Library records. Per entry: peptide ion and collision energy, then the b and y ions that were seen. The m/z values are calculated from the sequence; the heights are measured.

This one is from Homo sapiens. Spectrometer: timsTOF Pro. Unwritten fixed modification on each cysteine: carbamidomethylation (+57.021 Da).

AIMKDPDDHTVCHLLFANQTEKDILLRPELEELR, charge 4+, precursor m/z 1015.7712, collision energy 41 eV
pk 288.203 0.521 [y2], pk 444.264 0.513 [b4], pk 559.291 0.496 [b5], pk 562.756 0.395 [b10++], pk 656.344 0.479 [b6], pk 659.372 0.084 [y5], pk 690.914 1.000 [y11++], pk 692.305 0.496 [b12++]
pk 760.835 0.395 [b13++], pk 812.475 0.647 [y13++], pk 817.377 0.235 [b14++], pk 873.919 0.185 [b15++], pk 885.468 0.445 [y7], pk 1039.993 0.101 [b18++], pk 1084.089 0.353 [y18++], pk 1157.624 0.361 [y19++]
pk 1214.166 0.386 [y20++], pk 1270.708 0.639 [y21++]

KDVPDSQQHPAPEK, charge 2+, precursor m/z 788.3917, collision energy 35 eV
pk 343.198 0.552 [b3], pk 373.208 0.731 [y3], pk 444.245 0.164 [y4], pk 541.298 1.000 [y5], pk 555.277 0.149 [b5], pk 678.357 0.955 [y6], pk 898.427 0.582 [b8], pk 1233.586 0.149 [y11]

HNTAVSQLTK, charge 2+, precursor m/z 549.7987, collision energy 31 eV
pk 248.160 0.596 [y2], pk 252.109 0.289 [b2], pk 353.157 0.229 [b3], pk 361.245 0.422 [y3], pk 424.194 0.197 [b4], pk 489.303 0.128 [y4], pk 523.262 1.000 [b5], pk 576.335 0.298 [y5]
pk 610.294 0.133 [b6], pk 675.404 0.206 [y6], pk 738.353 0.500 [b7], pk 746.441 0.266 [y7], pk 847.488 0.509 [y8], pk 851.437 0.161 [b8], pk 952.485 0.243 [b9], pk 961.531 0.188 [y9]

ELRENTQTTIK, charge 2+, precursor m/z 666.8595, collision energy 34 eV
pk 260.197 0.663 [y2], pk 361.245 1.000 [y3], pk 399.235 0.663 [b3], pk 462.292 0.755 [y4], pk 528.278 0.275 [b4], pk 642.321 0.510 [b5], pk 743.368 0.582 [b6], pk 805.441 0.500 [y7]
pk 871.427 0.551 [b7], pk 972.474 0.377 [b8], pk 1073.522 0.735 [b9], pk 1186.606 0.745 [b10]

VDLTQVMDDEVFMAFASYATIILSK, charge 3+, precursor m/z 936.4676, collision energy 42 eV
pk 347.229 0.785 [y3], pk 429.234 0.152 [b4], pk 460.313 0.405 [y4], pk 498.292 0.342 [y9++], pk 557.293 0.899 [b5], pk 573.397 1.000 [y5], pk 656.361 0.329 [b6], pk 674.445 0.127 [y6]
pk 745.482 0.709 [y7], pk 787.402 0.658 [b7], pk 902.429 0.620 [b8], pk 908.545 0.304 [y8], pk 995.577 0.139 [y9], pk 1066.614 0.329 [y10], pk 1076.521 0.646 [y19++], pk 1146.498 0.127 [b10]
pk 1190.084 0.279 [y21++], pk 1213.683 0.127 [y11], pk 1245.567 0.405 [b11]

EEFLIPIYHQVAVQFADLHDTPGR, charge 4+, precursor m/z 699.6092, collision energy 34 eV
pk 329.193 0.587 [y3], pk 341.667 1.000 [y6++], pk 398.209 0.215 [y7++], pk 406.161 0.438 [b3], pk 430.241 0.421 [y4], pk 491.241 0.256 [y9++], pk 519.245 0.306 [b4], pk 545.268 0.083 [y5]
pk 628.805 0.198 [y11++], pk 795.411 0.488 [y7], pk 895.950 0.430 [y16++], pk 943.496 0.107 [b16++], pk 977.482 0.372 [y17++], pk 1082.550 0.413 [y19++], pk 1256.602 0.223 [y11], pk 1355.670 0.165 [y12]